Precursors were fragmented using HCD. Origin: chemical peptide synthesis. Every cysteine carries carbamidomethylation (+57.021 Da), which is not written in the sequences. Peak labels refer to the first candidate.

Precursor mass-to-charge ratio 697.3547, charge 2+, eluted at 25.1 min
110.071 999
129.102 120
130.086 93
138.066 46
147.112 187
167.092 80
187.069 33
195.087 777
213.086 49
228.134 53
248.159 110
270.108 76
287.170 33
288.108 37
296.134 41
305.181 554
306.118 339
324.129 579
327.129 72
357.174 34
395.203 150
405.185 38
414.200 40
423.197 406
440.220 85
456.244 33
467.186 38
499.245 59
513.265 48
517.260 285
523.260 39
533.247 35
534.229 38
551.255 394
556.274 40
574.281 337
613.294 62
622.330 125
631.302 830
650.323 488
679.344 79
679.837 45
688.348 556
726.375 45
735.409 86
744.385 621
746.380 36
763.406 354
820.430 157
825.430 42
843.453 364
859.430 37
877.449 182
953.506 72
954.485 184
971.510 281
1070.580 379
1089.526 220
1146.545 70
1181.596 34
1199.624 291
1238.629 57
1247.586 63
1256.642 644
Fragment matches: Imm-H = 110.071, y1-H2O = 129.102, y1-NH3 = 130.086, y1 = 147.112, a2 = 167.092, int(GE) = 187.069, b2 = 195.087, int(PD) = 213.086, int(VQ) = 228.134, y2 = 248.159, int(GPD) = 270.108, y3-H2O = 287.170, a3 = 296.134, y3 = 305.181, b3-H2O = 306.118, b3 = 324.129, int(GGPD) = 327.129, int(EVQ) = 357.174, a4 = 395.203, b4-H2O = 405.185, int(GEVQ) = 414.200, b4 = 423.197, int(EVQV) = 456.244, y5-H2O = 499.245, y5 = 517.260, a5 = 523.260, b5-H2O = 533.247, b5-NH3 = 534.229, b5 = 551.255, y6-H2O = 556.274, y6 = 574.281, y7-H2O = 613.294, a6 = 622.330, y7 = 631.302, b6 = 650.323, parent-H2O 2+ = 688.348, y8-H2O = 726.375, a7 = 735.409, y8 = 744.385, b7-NH3 = 746.380, b7 = 763.406, b8 = 820.430, y9 = 843.453, b9-H2O = 859.430, b9 = 877.449, y10-H2O = 953.506, y10-NH3 = 954.485, y10 = 971.510, y11 = 1070.580, b11 = 1089.526, b12 = 1146.545, y12 = 1199.624, y13-H2O = 1238.629, b13 = 1247.586, y13 = 1256.642
Top hit: HGEVQVLGGPDGTK (almost certain)
Precursor error: -3.5 ppm | Share of listed intensity explained: 96% | Precursor neutral mass: 1392.695 Da | Order not shown by the fragments: P10-D11